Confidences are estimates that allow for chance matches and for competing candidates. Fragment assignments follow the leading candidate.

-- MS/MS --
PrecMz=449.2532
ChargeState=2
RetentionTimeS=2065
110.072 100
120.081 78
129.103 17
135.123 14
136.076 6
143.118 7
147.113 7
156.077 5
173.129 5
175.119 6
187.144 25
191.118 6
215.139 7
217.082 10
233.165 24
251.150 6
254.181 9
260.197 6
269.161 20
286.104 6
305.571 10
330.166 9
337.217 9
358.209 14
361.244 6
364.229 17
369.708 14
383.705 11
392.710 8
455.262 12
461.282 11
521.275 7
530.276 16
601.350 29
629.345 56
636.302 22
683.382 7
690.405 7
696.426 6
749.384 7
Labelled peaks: 110.072 = imm(H) | 251.150 = y2-18 | 269.161 = y2 | 383.705 = b6^2 | 530.276 = b4 | 601.350 = a5 | 629.345 = b5 | 749.384 = b6-17
Assignment: MREIVHI, probability 45%; alternatively MREIVHL, probability 45%
Leucine and isoleucine cannot be told apart here.

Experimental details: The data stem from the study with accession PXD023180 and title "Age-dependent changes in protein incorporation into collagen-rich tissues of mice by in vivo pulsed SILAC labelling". Derived from Mus musculus. Experimental condition: treatment: pulsed SILAC heavy lysine diet. Protease: trypsin. Fragmented by HCD.